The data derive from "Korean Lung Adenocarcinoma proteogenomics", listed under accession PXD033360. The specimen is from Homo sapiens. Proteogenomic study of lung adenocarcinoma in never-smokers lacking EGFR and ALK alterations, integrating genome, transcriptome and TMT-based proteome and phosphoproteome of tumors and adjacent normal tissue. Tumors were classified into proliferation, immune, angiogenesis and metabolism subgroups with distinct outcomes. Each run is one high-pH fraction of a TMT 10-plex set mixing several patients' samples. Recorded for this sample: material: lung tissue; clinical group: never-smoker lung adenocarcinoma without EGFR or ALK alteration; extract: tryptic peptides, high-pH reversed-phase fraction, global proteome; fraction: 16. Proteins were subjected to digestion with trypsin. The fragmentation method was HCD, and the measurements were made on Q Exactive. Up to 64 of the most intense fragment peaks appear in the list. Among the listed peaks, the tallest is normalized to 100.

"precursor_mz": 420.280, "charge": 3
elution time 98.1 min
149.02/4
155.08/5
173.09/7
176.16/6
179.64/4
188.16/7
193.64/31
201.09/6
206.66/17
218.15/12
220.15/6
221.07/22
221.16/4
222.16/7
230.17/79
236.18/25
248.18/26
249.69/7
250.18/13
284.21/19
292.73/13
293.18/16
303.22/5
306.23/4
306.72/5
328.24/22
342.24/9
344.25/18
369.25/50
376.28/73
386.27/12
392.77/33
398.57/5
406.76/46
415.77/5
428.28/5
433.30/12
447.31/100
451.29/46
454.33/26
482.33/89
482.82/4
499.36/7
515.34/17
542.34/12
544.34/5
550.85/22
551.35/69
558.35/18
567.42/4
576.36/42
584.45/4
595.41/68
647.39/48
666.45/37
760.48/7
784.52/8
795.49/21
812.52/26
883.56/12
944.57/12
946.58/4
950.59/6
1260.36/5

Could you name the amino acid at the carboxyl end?
Residue: lysine (K).

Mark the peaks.
376.28 = y1 +K[+229.1629]; 447.31 = y2 +A; 576.36 = y3 +E; 647.39 = y4 +A; 760.48 = y5 +I; 386.27 = b1 +[+229.1629]-R; 193.64 = b1^2+; 499.36 = b2 +L; 250.18 = b2^2+; 306.72 = b3^2+ +I; 342.24 = b4^2+ +A; 812.52 = b5 +E; 406.76 = b5^2+; 883.56 = b6 +A; 558.35 = y3-H2O; 482.33 = b2-NH3; 595.41 = b3-NH3; 666.45 = b4-NH3; 795.49 = b5-NH3; 584.45 = a3; 173.09 = internal AE-CO; 201.09 = internal AE; 230.17 = whole tag

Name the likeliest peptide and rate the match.
[+229.1629]-RLIAEAK[+229.1629]
ID confidence: 99%

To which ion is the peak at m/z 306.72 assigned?
The ion at m/z 306.72 is b3^2+, corresponding to the first 3 residues (RLI), charge 2+.

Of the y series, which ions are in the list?
y1, y2, y3, y4 and y5.

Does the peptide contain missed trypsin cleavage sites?
1, C-terminal to R1.

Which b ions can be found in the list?
b1, b2, b3, b4, b5 and b6.